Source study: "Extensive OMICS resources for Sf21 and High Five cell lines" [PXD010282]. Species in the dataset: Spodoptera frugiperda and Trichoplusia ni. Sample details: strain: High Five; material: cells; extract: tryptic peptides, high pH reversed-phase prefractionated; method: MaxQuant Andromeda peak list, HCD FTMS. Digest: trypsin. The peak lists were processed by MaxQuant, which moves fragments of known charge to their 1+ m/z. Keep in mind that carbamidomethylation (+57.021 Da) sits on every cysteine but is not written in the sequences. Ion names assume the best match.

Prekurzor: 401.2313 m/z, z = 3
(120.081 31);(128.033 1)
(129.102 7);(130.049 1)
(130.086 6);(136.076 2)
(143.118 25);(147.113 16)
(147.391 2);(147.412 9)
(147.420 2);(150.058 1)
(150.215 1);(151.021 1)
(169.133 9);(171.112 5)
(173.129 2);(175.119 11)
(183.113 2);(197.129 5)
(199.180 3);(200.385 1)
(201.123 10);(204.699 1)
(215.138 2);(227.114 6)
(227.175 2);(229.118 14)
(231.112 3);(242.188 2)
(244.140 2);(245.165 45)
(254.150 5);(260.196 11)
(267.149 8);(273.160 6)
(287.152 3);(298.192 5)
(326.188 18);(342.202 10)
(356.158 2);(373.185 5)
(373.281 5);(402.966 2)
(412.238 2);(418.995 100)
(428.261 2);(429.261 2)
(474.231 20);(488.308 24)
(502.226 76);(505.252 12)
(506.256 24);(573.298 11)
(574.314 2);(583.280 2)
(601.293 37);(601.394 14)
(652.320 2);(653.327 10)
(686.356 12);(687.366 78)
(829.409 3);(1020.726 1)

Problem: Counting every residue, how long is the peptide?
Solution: Residue count: 10.

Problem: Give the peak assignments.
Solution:
- y(1)-H2O, 129.102
- y(1)-NH3, 130.086
- y(1), 147.113
- b(2)-NH3, 227.114
- y(2)-H2O, 242.188
- b(2), 244.140
- y(2), 260.196
- int(EVI), 342.202
- b(3)-NH3, 356.158
- b(3), 373.185
- y(3), 373.281
- a(4), 474.231
- y(4), 488.308
- b(4), 502.226
- a(5), 573.298
- b(5)-H2O, 583.280
- b(5), 601.293
- y(5), 601.394
- b(7), 829.409

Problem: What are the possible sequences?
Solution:
  SREEVIDLIK: 0.99

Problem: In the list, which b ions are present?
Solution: b2, b3, b4, b5 and b7.

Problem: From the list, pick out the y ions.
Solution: y1, y2, y3, y4 and y5.

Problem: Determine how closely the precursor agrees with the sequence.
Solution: Theoretical m/z = 401.2311, thus error = +0.6 ppm.

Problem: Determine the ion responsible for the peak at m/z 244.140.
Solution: That peak, m/z 244.140, is b(2): the first 2 residues (SR), charge 1+.